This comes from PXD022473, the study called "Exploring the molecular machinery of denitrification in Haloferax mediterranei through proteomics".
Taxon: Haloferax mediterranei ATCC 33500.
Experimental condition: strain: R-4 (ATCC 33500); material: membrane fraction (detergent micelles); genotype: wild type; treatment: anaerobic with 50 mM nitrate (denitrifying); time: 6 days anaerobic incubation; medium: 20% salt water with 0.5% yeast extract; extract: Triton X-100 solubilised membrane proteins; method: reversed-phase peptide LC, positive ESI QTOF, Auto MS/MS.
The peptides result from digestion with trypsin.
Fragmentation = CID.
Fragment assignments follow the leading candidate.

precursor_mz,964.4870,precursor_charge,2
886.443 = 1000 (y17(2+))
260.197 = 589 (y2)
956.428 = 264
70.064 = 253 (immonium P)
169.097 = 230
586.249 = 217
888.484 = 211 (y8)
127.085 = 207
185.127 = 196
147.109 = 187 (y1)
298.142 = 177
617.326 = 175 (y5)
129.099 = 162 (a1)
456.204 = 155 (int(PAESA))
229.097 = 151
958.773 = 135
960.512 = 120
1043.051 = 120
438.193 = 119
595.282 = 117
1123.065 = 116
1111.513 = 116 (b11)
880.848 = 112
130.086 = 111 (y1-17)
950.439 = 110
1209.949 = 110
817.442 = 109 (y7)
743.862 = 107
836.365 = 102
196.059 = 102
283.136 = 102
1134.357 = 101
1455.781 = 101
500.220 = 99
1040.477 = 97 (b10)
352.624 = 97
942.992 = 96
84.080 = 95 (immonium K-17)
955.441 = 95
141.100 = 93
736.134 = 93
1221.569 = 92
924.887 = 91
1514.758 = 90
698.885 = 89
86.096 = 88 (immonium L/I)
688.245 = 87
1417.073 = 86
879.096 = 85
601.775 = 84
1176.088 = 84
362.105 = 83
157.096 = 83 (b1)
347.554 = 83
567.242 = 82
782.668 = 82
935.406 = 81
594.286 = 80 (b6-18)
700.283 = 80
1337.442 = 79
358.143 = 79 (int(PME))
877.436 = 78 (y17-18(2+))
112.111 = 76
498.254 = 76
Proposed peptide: (+43.01)-IPAESAEDLAASLPMEIK
Certainty: 40%
Also possible: -
Precursor neutral mass: 1926.959 Da